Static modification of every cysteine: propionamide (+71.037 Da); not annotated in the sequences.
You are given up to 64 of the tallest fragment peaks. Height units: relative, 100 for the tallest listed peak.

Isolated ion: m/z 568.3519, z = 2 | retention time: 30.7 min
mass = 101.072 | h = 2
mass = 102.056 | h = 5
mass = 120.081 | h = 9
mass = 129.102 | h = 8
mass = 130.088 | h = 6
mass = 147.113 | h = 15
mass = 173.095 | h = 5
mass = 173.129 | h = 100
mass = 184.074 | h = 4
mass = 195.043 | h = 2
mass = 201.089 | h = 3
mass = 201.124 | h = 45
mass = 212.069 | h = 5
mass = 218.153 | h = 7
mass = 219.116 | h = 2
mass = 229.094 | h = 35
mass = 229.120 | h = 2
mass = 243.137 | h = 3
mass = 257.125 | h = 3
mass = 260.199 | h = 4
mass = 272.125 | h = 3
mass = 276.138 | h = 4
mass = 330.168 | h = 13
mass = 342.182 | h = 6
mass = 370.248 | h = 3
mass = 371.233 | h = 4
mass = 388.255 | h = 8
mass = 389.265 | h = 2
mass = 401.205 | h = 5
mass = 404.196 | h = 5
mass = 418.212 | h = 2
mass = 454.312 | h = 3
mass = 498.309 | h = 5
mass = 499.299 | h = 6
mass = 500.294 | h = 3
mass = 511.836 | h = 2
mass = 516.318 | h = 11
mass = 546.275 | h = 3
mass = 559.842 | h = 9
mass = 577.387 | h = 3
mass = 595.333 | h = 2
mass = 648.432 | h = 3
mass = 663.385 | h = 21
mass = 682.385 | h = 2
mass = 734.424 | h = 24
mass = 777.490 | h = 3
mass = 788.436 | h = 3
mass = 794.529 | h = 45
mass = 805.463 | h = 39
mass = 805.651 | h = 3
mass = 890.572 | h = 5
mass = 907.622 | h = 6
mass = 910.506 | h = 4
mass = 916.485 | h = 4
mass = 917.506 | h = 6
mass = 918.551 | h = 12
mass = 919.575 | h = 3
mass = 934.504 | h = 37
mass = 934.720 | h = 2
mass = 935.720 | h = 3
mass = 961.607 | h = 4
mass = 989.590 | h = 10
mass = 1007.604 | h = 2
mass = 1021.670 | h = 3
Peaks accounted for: y1 +K 147.113, y2 +A 218.153, y7 794.529, y8 +I 907.622, y8++ 454.312, y9 +N 1021.670, b2 +NN 229.094, b3 +I 342.182, b5 +PR 595.333, b7 +PL 805.463, b8 +L 918.551, b9 +A 989.590, y1-H2O 129.102, y1-NH3 130.088, y2-NH3 201.124, y7-NH3 777.490, y8-NH3 890.572, b2-NH3 212.069, b7-NH3 788.436, parent-NH3++ 559.842, internal PRPLL 577.387
Hits:
1. NNIPRPLLAK - near certain, 99%
Molecular formula: C51H90N16O13
Theoretical neutral mass: 1134.6873 Da
Precursor error: +1.7 ppm
Matched intensity: 44%
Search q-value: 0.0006
Precursor neutral mass: 1134.689 Da

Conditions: The sample originates from Desulfofundulus sp. TPOSR. Sample details: strain: TPOSR (DSM 110707); genome: GCF_011393055.1; material: cells; treatment: lactate (20 mM) as electron donor; time: mid-exponential phase. Digestion protease: trypsin. The instrument was Orbitrap Exploris 480, and the fragmentation method was HCD.